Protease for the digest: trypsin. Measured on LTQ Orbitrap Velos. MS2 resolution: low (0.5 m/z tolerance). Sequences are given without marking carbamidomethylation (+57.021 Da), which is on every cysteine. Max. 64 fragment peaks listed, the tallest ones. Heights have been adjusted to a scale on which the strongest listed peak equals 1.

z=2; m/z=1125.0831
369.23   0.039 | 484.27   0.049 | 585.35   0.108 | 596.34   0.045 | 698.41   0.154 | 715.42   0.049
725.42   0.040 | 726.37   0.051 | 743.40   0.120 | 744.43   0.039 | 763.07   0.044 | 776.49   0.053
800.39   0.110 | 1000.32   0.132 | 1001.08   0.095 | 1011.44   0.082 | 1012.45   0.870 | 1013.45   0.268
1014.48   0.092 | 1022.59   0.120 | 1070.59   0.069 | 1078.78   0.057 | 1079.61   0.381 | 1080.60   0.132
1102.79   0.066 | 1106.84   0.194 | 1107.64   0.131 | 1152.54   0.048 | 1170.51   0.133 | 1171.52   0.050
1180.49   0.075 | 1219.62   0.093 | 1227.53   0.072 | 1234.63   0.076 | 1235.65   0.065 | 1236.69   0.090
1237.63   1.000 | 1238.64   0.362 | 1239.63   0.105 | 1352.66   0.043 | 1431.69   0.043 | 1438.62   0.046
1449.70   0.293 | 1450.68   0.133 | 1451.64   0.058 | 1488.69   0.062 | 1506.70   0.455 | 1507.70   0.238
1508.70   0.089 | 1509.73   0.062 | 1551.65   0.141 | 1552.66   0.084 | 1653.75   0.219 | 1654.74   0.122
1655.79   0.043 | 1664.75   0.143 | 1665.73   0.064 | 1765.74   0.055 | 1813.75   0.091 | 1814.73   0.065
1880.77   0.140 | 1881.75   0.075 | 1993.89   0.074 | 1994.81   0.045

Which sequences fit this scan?
K[+8.0142]IWCFGPDGTGPNILTDITK[+8.0142] [99%]

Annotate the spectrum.
369.23 is y3; 484.27 is y4; 585.35 is y5; 596.34 is b4; 698.41 is y6; 715.42 is a5; 726.37 is b5-17; 743.40 is b5; 744.43 is b5 13C; 776.49 is b14^2+; 800.39 is b6; 1000.32 is y18^2+; 1012.45 is b8; 1013.45 is b8 13C; 1022.59 is y9; 1079.61 is y10; 1080.60 is y10 13C; 1152.54 is b10-18; 1170.51 is b10; 1171.52 is b10 13C; 1180.49 is y11; 1219.62 is y12-18; 1227.53 is b11; 1237.63 is y12; 1238.64 is y12 13C; 1352.66 is y13; 1431.69 is y14-18; 1438.62 is b13; 1449.70 is y14; 1450.68 is y14 13C; 1488.69 is y15-18; 1506.70 is y15; 1507.70 is y15 13C; 1551.65 is b14; 1552.66 is b14 13C; 1653.75 is y16; 1654.74 is y16 13C; 1664.75 is b15; 1665.73 is b15 13C; 1765.74 is b16; 1813.75 is y17; 1814.73 is y17 13C; 1880.77 is b17; 1881.75 is b17 13C; 1993.89 is b18; 1994.81 is b18 13C

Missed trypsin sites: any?
There are none.

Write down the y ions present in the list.
y3, y4, y5, y6, y9, y10, y11, y12, y13, y14, y15, y16, y17 and y18.

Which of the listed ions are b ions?
b4, b5, b6, b8, b10, b11, b13, b14, b15, b16, b17 and b18.